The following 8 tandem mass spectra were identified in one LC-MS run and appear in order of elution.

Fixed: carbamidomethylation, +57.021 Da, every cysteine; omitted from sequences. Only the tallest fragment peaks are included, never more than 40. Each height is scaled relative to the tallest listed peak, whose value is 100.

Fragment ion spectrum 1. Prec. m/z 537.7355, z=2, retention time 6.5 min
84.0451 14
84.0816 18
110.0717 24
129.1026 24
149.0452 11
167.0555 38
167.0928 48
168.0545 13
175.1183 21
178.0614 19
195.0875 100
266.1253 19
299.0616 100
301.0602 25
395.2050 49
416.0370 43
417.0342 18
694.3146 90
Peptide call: GHADPSDGYR - 99%
Marked peaks:
- imm H, 110.0717
- a2, 167.0928
- y1, 175.1183
- b2, 195.0875
- b3, 266.1253
- y3, 395.2050
- y6, 694.3146

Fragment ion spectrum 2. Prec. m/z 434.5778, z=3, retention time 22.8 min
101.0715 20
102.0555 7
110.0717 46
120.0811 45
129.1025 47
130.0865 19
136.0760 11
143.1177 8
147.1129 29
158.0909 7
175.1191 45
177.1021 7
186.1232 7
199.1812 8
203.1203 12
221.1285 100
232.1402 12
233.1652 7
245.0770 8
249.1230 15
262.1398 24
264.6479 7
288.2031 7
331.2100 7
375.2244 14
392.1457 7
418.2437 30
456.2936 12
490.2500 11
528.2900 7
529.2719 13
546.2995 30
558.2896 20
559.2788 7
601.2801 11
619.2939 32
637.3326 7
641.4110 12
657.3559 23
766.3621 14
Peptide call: KSQVDVVQSVGR - 99%
Marked peaks:
- imm Q, 101.0715
- y1-NH3, 158.0909
- y1, 175.1191
- y2, 232.1402
- y5-H2O++, 264.6479
- y3, 331.2100
- y4, 418.2437
- y5-H2O, 528.2900
- y5-NH3, 529.2719
- y5, 546.2995
- b5, 558.2896
- b6, 657.3559
Further peaks fit a co-eluting peptide: TFEDIDK (2+, m/z 434.21): y1 147.1129, b2 249.1230, y2 262.1398, y3 375.2244, y4 490.2500, y5 619.2939, y6 766.3621

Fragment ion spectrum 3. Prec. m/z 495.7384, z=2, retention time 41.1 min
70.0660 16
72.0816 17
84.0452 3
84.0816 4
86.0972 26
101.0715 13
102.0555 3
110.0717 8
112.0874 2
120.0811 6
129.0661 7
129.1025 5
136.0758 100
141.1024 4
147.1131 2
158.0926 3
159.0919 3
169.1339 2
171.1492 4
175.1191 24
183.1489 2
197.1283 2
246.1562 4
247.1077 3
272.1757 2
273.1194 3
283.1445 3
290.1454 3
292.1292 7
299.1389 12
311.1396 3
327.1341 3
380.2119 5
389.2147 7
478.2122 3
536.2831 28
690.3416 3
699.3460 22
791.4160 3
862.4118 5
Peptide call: GAYYFVDR - 99%
Marked peaks:
- imm V, 72.0816
- a2, 101.0715
- imm R-NH3, 112.0874
- imm F, 120.0811
- b2, 129.0661
- imm Y, 136.0758
- y1-NH3, 158.0926
- y1, 175.1191
- y2-NH3, 273.1194
- int. YF-CO, 283.1445
- y2, 290.1454
- b3, 292.1292
- int. YY-CO, 299.1389
- int. YF, 311.1396
- int. YY, 327.1341
- y3, 389.2147
- y4, 536.2831
- y5, 699.3460
- y6, 862.4118

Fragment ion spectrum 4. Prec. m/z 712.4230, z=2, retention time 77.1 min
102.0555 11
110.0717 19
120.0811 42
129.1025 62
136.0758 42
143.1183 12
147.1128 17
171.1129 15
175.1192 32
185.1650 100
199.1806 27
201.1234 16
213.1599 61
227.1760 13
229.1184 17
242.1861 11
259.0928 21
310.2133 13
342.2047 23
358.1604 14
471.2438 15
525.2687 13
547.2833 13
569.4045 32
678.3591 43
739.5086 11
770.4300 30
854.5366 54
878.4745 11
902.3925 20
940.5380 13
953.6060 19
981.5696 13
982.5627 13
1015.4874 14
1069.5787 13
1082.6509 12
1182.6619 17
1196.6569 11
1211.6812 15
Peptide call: LKLEGLPAAGLWR - 90%
Marked peaks:
- imm E, 102.0555
- y1, 175.1192
- b2, 242.1861
- y7, 770.4300
- y9, 940.5380
- y10, 1069.5787
- y11, 1182.6619

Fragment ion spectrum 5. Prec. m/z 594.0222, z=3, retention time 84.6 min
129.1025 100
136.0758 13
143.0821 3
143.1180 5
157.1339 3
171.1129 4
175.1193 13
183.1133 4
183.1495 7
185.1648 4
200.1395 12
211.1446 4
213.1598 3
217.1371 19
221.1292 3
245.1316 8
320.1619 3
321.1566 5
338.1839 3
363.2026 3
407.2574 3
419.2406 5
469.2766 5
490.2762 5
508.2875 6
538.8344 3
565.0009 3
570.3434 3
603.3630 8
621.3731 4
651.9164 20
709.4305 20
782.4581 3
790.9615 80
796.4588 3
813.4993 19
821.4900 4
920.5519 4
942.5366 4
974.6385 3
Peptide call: AKYDLLRVSLLGLYR - 99%
Marked peaks:
- imm Y, 136.0758
- int. LG-CO, 143.1180
- int. LG, 171.1129
- y1, 175.1193
- b2-NH3, 183.1133
- b2, 200.1395
- y2-NH3, 321.1566
- y2, 338.1839
- b3, 363.2026
- y4-H2O, 490.2762
- y4, 508.2875
- y9++, 538.8344
- y14+++, 570.3434
- y5, 621.3731
- y11++, 651.9164
- y12++, 709.4305
- y13++, 790.9615
- y7, 821.4900
- y8, 920.5519
- b8-NH3, 942.5366

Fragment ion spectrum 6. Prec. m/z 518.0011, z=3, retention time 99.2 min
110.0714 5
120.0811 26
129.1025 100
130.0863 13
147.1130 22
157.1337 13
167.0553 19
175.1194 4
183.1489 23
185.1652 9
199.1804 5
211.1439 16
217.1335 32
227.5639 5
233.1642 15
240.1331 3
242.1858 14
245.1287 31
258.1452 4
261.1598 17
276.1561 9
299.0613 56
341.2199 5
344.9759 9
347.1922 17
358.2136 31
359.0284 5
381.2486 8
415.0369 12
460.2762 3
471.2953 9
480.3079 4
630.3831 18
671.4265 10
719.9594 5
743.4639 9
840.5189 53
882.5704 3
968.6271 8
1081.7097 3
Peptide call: LPFLLKPLGLIAEK - 99%
Marked peaks:
- imm F, 120.0811
- y1-H2O, 129.1025
- y1-NH3, 130.0863
- y1, 147.1130
- a2, 183.1489
- b2, 211.1439
- int. PF-CO, 217.1335
- int. FL-CO, 233.1642
- int. LK, 242.1858
- int. PF, 245.1287
- y2-H2O, 258.1452
- int. FL, 261.1598
- y2, 276.1561
- y3, 347.1922
- b3, 358.2136
- int. PLGL, 381.2486
- y4, 460.2762
- b4, 471.2953
- y13+++, 480.3079
- y6, 630.3831
- y12++, 671.4265
- y13++, 719.9594
- y7, 743.4639
- y8, 840.5189
- y9, 968.6271
- y10, 1081.7097

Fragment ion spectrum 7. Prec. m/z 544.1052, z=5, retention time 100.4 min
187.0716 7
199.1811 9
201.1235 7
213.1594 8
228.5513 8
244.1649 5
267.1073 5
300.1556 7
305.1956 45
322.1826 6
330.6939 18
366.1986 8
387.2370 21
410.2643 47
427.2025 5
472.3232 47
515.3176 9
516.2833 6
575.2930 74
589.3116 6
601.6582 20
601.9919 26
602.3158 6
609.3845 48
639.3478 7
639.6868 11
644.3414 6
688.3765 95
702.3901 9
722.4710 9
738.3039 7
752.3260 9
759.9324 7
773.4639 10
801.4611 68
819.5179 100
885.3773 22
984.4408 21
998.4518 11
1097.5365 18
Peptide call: VGRFDLLLGEEGHEVFVPLHALLR - 90%
Marked peaks:
- int. GE, 187.0716
- int. HE, 267.1073
- int. LGE, 300.1556
- y5++, 305.1956
- y7++, 410.2643
- y4, 472.3232
- b5, 575.2930
- y16+++, 601.6582
- y16+++ isotope, 601.9919
- y5, 609.3845
- y17+++, 639.3478
- y17+++ isotope, 639.6868
- b6, 688.3765
- y6, 722.4710
- a7, 773.4639
- b7, 801.4611
- y7, 819.5179

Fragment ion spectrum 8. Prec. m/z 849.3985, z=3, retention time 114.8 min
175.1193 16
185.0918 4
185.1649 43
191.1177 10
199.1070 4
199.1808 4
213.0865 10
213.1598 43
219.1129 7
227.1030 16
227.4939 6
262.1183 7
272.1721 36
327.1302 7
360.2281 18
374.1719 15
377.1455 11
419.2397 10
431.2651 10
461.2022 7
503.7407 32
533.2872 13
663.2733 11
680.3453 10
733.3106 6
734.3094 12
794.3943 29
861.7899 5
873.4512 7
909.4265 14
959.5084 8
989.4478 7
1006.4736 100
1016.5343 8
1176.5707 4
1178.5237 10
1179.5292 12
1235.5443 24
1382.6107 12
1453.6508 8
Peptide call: LVFAPEFSMAAFGGDPDNFNFPR - 99%
Marked peaks:
- y1, 175.1193
- int. DP-CO, 185.0918
- a2, 185.1649
- int. FA-CO, 191.1177
- int. PE-CO, 199.1070
- int. DP, 213.0865
- b2, 213.1598
- int. FA, 219.1129
- int. PE, 227.1030
- int. NF, 262.1183
- y2, 272.1721
- int. PDN, 327.1302
- b3, 360.2281
- int. PEF, 374.1719
- int. DNF, 377.1455
- y3, 419.2397
- b4, 431.2651
- int. PEFS, 461.2022
- y8++, 503.7407
- y4, 533.2872
- y5, 680.3453
- y6, 794.3943
- b8-H2O, 873.4512
- y7, 909.4265
- y8-NH3, 989.4478
- y8, 1006.4736
- y10, 1178.5237
- y10 isotope, 1179.5292
- y11, 1235.5443
- y12, 1382.6107
- y13, 1453.6508

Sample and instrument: The sample comes from Myxococcus xanthus DK 1622. Experimental condition: strain: DK1622 derivative. Cleavage enzyme: trypsin. MS used: Q Exactive.